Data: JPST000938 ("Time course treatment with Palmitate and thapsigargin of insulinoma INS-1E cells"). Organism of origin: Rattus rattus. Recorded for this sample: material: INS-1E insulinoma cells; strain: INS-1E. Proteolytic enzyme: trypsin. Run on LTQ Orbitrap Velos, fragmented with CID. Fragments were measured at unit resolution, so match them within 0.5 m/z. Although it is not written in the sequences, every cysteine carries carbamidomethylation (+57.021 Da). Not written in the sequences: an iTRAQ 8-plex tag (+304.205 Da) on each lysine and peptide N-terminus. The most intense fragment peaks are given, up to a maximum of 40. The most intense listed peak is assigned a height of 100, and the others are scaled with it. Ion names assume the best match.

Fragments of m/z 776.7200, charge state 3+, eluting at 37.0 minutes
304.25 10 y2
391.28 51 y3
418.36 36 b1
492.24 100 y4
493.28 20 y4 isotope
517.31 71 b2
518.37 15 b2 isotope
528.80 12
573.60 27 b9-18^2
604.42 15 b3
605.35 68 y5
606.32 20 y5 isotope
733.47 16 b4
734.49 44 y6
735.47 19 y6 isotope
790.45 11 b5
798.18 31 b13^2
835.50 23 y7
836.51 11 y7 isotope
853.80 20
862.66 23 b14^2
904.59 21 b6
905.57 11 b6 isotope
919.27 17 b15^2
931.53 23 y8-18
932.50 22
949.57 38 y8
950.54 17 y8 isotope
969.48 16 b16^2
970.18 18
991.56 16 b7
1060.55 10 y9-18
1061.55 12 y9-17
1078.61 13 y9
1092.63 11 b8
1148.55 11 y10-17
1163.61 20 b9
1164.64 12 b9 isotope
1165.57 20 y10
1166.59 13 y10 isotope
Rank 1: LVSEGNSTASENTEITSER
Conf.: near certain
Competing matches: -
Monoisotopic mass: 2327.1395 Da | Precursor mass error: -0.6 ppm | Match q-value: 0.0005 | Precursor neutral mass: 2327.138 Da